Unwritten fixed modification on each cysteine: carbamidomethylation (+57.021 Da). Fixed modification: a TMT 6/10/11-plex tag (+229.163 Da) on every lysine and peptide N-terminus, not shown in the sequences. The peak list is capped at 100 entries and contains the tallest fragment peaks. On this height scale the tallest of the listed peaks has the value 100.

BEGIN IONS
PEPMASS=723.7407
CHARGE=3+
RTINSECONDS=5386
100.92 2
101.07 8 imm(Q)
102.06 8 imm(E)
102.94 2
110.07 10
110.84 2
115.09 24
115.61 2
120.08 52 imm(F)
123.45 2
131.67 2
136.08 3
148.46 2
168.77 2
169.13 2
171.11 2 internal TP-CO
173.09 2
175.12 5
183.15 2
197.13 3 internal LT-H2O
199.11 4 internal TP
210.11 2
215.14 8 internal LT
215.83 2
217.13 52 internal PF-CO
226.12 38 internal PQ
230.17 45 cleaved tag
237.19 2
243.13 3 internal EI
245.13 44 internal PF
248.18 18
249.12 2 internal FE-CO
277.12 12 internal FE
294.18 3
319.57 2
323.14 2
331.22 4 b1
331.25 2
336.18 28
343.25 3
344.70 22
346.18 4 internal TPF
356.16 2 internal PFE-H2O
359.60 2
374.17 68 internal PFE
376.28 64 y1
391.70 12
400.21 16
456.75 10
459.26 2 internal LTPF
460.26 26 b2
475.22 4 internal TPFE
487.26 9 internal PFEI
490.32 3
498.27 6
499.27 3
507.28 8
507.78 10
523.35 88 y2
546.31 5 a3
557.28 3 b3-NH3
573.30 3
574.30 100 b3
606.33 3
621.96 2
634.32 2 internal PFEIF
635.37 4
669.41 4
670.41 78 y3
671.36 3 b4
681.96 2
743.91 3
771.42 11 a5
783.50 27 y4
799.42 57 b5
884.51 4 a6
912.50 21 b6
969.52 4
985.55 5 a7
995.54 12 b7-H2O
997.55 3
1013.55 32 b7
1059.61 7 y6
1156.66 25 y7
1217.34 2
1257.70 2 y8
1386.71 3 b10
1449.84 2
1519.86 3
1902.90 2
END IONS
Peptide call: TENPQLTPFEIFFK
P(correct): 0.99
Mods: only the fixed ones
Elemental formula: C98[13C]8H159N19[15N]2O27
Theoretical neutral mass: 2168.1923 Da
Mass error: +3.7 ppm
Matched intensity: 78%
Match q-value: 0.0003
Neutral mass: 2168.200 Da
Residues the ladder does not order: F9-E10

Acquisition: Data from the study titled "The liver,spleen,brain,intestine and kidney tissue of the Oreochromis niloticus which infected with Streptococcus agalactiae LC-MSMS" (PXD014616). The material is from Oreochromis niloticus niloticus. Sample details: fraction: 5. The protease used was trypsin. The measurements used Q Exactive as the mass spectrometer and HCD for fragmentation.